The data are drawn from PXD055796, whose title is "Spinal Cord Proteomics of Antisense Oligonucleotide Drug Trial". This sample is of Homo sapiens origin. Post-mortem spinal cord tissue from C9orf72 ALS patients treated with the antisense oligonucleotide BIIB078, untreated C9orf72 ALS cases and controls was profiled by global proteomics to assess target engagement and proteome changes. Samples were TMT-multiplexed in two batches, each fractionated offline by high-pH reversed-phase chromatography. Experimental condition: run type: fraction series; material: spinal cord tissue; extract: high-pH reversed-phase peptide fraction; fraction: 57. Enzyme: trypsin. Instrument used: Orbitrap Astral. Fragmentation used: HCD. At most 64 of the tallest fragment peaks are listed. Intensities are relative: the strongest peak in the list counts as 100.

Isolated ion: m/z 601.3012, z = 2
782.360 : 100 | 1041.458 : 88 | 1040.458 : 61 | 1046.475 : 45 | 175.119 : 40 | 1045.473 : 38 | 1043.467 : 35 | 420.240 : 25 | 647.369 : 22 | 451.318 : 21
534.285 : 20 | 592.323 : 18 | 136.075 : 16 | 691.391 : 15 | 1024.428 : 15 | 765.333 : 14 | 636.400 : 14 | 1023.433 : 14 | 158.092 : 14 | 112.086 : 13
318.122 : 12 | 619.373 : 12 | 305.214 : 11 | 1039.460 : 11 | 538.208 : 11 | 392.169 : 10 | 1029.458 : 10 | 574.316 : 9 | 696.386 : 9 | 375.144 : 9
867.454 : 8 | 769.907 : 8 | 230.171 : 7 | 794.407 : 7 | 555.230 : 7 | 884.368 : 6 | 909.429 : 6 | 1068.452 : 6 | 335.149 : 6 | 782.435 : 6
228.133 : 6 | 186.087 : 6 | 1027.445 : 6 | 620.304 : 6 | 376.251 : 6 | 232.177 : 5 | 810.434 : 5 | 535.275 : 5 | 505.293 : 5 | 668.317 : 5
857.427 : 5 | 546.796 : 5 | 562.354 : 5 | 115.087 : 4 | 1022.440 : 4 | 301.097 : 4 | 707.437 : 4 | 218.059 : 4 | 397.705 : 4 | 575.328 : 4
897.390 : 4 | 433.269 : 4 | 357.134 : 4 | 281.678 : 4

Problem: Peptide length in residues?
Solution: Length: 7 residues.

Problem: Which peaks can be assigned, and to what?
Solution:
y1 +R 175.119
y2 +C[Carbamidomethyl] 335.149
y3 +G 392.169
y4 +Y 555.230
y5 +L 668.317
y6 +N 782.360
b1 +[TMTpro]-D 420.240
b2 +N 534.285
b3 +L 647.369
b4 +Y 810.434
b5 +G 867.454
y1-NH3 158.092
y2-NH3 318.122
y3-NH3 375.144
y4-NH3 538.208
y6-NH3 765.333
a3 619.373
a4 782.435
imm R-NH3 112.086
imm Y 136.075
tag ion 305.214

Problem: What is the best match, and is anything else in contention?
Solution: [TMTpro]-DNLYGC[Carbamidomethyl]R [confident, 99%]

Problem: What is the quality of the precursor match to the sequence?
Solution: The theoretical value, m/z 601.3014, yields a relative error of -0.3 ppm.

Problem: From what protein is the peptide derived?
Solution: Adenosylhomocysteinase (AHCY, P23526), residues 190 to 196.